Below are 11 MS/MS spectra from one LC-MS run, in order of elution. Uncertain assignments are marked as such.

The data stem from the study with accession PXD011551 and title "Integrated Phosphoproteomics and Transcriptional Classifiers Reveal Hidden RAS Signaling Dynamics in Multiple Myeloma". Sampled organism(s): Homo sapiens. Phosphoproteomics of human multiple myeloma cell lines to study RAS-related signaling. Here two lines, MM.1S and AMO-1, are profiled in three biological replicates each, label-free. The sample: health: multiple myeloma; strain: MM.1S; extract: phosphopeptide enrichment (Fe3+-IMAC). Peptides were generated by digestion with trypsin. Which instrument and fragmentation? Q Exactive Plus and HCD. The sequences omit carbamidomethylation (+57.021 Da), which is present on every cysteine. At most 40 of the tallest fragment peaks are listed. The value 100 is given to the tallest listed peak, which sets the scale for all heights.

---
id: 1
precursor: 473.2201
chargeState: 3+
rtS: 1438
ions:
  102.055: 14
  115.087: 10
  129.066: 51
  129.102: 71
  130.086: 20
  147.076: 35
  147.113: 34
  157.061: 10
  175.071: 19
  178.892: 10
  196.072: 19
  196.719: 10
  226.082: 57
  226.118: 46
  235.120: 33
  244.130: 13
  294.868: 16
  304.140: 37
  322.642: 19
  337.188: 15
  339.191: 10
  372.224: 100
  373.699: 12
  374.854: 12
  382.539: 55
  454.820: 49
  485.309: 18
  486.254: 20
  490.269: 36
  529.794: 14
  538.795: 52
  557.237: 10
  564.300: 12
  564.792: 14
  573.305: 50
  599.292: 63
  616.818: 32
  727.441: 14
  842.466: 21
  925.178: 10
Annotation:
147.113: y1
372.224: y3
485.309: y4
727.441: y6
842.466: y7
490.269: y8++
538.795: y9++
175.071: b2
129.102: y1-H2O
130.086: y1-NH3
529.794: y9-H2O++
573.305: y10-H3PO4++
616.818: y11-H3PO4++
157.061: b2-H2O
147.076: a2
Suggested sequence: SSS(+79.97)PHDKNLPQK
Conf.: 0.99
Elemental formula: C56H93N18O23P
Mass error: -1.0 ppm

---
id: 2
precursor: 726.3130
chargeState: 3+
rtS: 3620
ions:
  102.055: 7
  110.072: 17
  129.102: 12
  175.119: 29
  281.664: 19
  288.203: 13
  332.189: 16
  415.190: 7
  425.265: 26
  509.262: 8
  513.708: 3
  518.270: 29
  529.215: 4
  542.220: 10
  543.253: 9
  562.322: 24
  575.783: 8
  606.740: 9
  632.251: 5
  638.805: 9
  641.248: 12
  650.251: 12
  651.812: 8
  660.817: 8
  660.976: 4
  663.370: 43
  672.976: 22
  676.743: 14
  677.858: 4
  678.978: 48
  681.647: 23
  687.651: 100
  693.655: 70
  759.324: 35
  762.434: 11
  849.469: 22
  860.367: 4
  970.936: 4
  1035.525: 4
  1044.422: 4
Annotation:
175.119: y1
288.203: y2
425.265: y3
562.322: y4
281.664: y4++
663.370: y5
332.189: y5++
762.434: y6
849.469: y7
1035.525: y9
518.270: y9++
575.783: y10++
415.190: b3
543.253: b4
759.324: b6
860.367: b7
509.262: y9-H2O++
660.817: y12-H3PO4++
1044.422: b9-H3PO4
693.655: p-H3PO4+++
102.055: imm. E
110.072: imm. H
Suggested sequence: REEQTDTS(+79.97)DGESVTHHIR
Conf.: 0.90
Other possibilities: REEQTDT(+79.97)SDGESVTHHIR (0.05)
Localization is not certain.
Elemental formula: C83H134N29O38P
Mass error: -0.5 ppm

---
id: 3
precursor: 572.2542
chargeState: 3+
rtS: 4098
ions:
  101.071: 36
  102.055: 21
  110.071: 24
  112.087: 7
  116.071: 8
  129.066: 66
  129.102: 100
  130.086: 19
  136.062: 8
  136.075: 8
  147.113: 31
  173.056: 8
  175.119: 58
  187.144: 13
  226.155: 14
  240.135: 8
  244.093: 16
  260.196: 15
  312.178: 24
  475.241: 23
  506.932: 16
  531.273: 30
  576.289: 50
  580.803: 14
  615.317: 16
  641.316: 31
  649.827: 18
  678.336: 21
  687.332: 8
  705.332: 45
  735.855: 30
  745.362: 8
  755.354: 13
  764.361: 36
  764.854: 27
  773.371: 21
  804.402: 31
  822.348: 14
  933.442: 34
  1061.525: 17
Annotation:
175.119: y1
312.178: y2
475.241: y3
576.289: y4
705.332: y5
804.402: y6
933.442: y7
531.273: y8++
580.803: y9++
129.066: b2
244.093: b3
615.317: y10-H3PO4++
773.371: y14-H3PO4++
101.071: a2
173.056: int(GD)
102.055: imm. E
110.071: imm. H
112.087: imm. R-NH3
136.075: imm. Y
Suggested sequence: AGDGSS(+79.97)VKEVETYHR
Conf.: 0.90
Other possibilities: AGDGS(+79.97)SVKEVETYHR (0.05)
Localization is not certain.
Elemental formula: C68H108N21O29P
Mass error: +2.8 ppm

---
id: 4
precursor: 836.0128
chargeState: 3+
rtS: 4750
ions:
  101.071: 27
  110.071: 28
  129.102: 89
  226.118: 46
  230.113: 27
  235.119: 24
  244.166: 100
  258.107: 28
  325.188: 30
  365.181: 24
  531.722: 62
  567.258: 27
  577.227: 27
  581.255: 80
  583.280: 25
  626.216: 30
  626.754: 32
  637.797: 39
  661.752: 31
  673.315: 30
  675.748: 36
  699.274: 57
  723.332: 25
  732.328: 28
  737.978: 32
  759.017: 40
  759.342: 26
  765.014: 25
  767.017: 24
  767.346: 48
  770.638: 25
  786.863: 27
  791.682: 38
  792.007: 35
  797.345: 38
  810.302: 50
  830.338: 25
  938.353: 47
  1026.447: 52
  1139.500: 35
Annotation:
244.166: y2
699.274: y7
1139.500: y11
258.107: b2
129.102: y1-H2O
810.302: y8-NH3
365.181: y8-H3PO4++
938.353: y9-NH3
723.332: y14-H2O++
626.216: b10-NH3++
675.748: b11-NH3++
101.071: a1
230.113: a2
830.338: p-NH3+++
325.188: int(PQV)
110.071: imm. H
Suggested sequence: QESCS(+79.97)PHHPQVLAQQGSGSS(+79.97)PK
Conf.: 0.35
Other possibilities: QES(+79.97)CSPHHPQVLAQQGSGSS(+79.97)PK (0.10); QESCS(+79.97)PHHPQVLAQQGS(+79.97)GSSPK (0.05); QESCS(+79.97)PHHPQVLAQQGSGS(+79.97)SPK (0.05)
Localization is not certain.

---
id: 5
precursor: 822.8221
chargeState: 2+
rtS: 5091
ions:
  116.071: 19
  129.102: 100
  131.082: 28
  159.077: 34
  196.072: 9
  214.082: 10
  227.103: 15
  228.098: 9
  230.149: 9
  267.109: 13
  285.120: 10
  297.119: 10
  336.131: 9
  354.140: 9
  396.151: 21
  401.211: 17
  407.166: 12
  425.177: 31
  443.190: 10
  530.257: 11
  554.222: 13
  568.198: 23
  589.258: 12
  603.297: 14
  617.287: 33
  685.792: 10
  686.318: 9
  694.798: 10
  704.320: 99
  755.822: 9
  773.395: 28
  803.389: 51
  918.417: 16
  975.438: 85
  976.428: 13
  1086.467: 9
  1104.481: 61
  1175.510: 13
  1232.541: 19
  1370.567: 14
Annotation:
116.071: y1
401.211: y3
530.257: y4
617.287: y5
704.320: y6
803.389: y7
918.417: y8
975.438: y9
1104.481: y10
1175.510: y11
1232.541: y12
159.077: b2
227.103: y2-H2O
1086.467: y10-H2O
694.798: y14-H3PO4++
228.098: b3-H3PO4
443.190: b6-H3PO4
131.082: a2
Suggested sequence: SAS(+79.97)SGAEGDVSSEREP
Conf.: 0.65
Other possibilities: SASS(+79.97)GAEGDVSSEREP (0.30)
Localization is not certain.

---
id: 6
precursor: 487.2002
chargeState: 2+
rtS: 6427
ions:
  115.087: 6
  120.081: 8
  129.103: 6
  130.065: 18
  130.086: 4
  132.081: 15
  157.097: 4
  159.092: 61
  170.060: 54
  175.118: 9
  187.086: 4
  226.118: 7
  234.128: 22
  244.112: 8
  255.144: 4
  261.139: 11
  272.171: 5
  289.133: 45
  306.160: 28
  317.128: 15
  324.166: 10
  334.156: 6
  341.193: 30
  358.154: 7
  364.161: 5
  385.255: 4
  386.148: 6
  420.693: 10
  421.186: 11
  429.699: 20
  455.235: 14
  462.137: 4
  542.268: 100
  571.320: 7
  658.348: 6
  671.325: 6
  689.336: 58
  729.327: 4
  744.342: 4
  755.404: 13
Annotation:
175.118: y1
334.156: b2
421.186: b3
341.193: y3-H3PO4
455.235: y4-H3PO4
542.268: y5-H3PO4
689.336: y6-H3PO4
306.160: a2
120.081: imm. F
159.092: imm. W
Suggested sequence: WFSNPS(+79.97)R
Conf.: 0.95
Elemental formula: C41H57N12O14P
Mass error: +0.4 ppm

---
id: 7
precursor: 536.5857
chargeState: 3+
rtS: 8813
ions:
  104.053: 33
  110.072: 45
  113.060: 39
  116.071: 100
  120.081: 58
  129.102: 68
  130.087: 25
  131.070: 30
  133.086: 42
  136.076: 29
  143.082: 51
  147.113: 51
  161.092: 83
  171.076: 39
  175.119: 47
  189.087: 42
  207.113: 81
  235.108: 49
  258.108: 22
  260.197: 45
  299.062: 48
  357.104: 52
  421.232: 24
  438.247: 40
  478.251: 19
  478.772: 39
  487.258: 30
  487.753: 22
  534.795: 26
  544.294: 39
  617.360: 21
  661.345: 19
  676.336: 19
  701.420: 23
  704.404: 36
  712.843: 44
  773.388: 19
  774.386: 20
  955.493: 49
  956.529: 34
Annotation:
175.119: y1
617.360: y5
704.404: y6
421.232: y7++
955.493: y9
478.251: y9++
534.795: y10++
110.072: imm. H
Suggested sequence: LS(+79.97)GSDLGGHSSLLER
Conf.: 0.55
Other possibilities: LSGS(+79.97)DLGGHSSLLER (0.35)
Localization is not certain.

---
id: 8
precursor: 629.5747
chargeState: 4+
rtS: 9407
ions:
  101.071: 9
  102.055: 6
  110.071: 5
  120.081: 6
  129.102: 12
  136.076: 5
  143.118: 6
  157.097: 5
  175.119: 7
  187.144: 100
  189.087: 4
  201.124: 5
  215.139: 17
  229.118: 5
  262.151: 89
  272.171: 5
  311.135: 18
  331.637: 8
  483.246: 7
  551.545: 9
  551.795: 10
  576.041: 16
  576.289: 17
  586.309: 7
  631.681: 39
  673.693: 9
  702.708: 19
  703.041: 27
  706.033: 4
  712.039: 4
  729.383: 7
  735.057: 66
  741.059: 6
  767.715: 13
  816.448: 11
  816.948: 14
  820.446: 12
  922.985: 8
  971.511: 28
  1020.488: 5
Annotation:
175.119: y1
262.151: y2
820.446: y15++
631.681: y17+++
767.715: y21+++
576.041: y21++++
215.139: b2
187.144: a2
189.087: int(TS)
201.124: int(SL)
229.118: int(LD)
101.071: imm. Q
102.055: imm. E
576.289: y21++++ isotope
Suggested sequence: TLPSGS(+79.97)PRPGQLERPTSLALDSR
Conf.: 0.40
Other possibilities: TLPS(+79.97)GSPRPGQLERPTSLALDSR (0.15)
Localization is not certain.

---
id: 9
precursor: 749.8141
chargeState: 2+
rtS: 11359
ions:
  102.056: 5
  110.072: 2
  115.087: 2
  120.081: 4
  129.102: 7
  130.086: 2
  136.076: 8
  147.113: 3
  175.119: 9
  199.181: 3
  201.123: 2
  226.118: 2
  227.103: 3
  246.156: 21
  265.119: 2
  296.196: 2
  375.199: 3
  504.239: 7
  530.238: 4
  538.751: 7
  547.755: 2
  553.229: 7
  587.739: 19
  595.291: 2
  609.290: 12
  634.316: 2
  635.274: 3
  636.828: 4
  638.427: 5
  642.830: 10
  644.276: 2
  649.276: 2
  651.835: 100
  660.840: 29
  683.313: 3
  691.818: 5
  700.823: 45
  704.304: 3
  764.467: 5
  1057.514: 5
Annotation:
175.119: y1
246.156: y2
375.199: y3
504.239: y4
553.229: y8++
704.304: y6-H3PO4
587.739: y9-H3PO4++
644.276: y10-H3PO4++
296.196: b3-H3PO4
199.181: a2
700.823: p-H3PO4++
102.056: imm. E
120.081: imm. F
Suggested sequence: LLS(+79.97)FRS(+79.97)MEEAR
Conf.: 0.99
Elemental formula: C57H97N17O24P2S
Mass error: +3.2 ppm

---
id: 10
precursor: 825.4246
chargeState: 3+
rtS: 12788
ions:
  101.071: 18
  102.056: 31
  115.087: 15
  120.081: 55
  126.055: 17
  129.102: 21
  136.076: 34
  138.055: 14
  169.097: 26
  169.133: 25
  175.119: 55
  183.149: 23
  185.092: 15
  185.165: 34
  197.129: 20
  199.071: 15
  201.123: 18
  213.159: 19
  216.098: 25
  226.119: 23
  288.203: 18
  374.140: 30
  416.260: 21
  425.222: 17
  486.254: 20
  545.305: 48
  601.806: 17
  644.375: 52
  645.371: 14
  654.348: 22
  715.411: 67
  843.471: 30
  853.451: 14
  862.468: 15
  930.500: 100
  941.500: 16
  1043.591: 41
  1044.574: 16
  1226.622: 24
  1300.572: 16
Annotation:
175.119: y1
288.203: y2
416.260: y3
545.305: y4
644.375: y5
715.411: y6
843.471: y7
930.500: y8
1043.591: y9
213.159: b2
486.254: b5
654.348: b7
1300.572: b13-H2O
185.165: a2
169.097: int(PA)
169.133: int(PV-CO)
197.129: int(PV)
201.123: int(LS)
216.098: int(SQ)
101.071: imm. Q
102.056: imm. E
Suggested sequence: VLGSEPAPVS(+79.97)AETLLSQAVEQLR
Conf.: 0.65
Other possibilities: VLGSEPAPVSAET(+79.97)LLSQAVEQLR (0.35)
Localization is not certain.

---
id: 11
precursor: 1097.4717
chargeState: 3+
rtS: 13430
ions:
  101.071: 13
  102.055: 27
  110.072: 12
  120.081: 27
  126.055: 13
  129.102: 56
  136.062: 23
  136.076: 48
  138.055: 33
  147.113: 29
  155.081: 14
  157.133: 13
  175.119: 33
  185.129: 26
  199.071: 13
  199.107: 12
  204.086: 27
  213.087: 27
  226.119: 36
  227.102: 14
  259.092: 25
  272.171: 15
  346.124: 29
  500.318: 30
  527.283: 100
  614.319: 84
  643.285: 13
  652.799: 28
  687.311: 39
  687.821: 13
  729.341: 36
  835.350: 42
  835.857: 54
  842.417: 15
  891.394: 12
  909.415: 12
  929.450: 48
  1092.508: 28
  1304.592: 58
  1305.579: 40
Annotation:
147.113: y1
527.283: y5
614.319: y6
729.341: y7
842.417: y8
929.450: y9
1092.508: y10
1304.592: y12
652.799: y12++
835.350: y15++
185.129: b2
129.102: y1-H2O
687.311: y13-H3PO4++
643.285: b6-H2O
157.133: a2
155.081: int(PG)
199.107: int(PT)
213.087: int(PD)
227.102: int(PE)
259.092: int(EE)
346.124: int(SEE)
102.055: imm. E
136.076: imm. Y
835.857: y15++ isotope
Suggested sequence: ALSEEMADTLEEGSASPTS(+79.97)PDYSLDSPGPEK
Conf.: 0.85
Elemental formula: C134H209N32O60PS
Mass error: +5.7 ppm